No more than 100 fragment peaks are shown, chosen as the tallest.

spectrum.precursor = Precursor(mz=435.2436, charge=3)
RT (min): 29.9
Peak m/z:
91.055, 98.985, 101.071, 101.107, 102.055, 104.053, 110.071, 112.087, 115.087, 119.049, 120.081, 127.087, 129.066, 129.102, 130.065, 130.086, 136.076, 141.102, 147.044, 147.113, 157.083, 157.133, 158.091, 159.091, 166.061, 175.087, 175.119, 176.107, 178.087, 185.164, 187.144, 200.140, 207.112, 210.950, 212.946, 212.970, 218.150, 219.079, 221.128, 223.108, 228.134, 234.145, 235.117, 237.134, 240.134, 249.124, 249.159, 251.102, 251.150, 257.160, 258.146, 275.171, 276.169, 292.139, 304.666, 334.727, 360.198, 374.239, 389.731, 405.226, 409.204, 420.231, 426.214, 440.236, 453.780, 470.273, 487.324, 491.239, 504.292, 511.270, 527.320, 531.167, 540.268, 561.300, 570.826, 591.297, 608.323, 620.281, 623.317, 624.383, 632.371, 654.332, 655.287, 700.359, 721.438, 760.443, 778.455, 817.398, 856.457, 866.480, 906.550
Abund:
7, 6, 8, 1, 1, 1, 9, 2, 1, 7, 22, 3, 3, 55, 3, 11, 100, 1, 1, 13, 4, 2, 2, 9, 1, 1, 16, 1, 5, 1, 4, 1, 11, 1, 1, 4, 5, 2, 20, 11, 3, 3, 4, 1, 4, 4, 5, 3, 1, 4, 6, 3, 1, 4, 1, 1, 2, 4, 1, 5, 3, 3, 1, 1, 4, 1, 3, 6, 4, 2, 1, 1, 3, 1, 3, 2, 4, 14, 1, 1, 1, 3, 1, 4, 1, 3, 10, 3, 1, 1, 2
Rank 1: YSFKGPHIVQK
Certainty: 0.99
Theoretical neutral mass: 1302.7085 Da; Error: +0.4 ppm; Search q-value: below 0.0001; Source protein: L-type lectin-like domain-containing protein (DPMN_140559, A0A9D4JGT0); Organism: Dreissena polymorpha; Precursor neutral mass: 1302.709 Da
Ions assigned: 147.113 y1 | 275.171 y2 | 374.239 y3 | 487.324 y4 | 624.383 y5 | 721.438 y6 | 778.455 y7 | 389.731 y7^2+ | 906.550 y8 | 453.780 y8^2+ | 527.320 y9^2+ | 570.826 y10^2+ | 251.102 b2 | 817.398 b7 | 409.204 b7^2+ | 129.102 y1-18 | 130.086 y1-17 | 257.160 y2-18 | 258.146 y2-17 | 223.108 a2 | 200.140 VQ-28 internal | 228.134 VQ internal | 235.117 PH internal | 251.150 HI internal | 276.169 FK internal | 292.139 GPH internal | 405.226 GPHI internal | 101.071 Q immonium | 101.107 K immonium | 110.071 H immonium | 120.081 F immonium | 136.076 Y immonium

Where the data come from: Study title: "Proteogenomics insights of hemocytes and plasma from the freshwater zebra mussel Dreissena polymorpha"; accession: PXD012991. Source species: Dreissena polymorpha. The protease here was trypsin. The mass spectrometer used for acquisition was Q Exactive.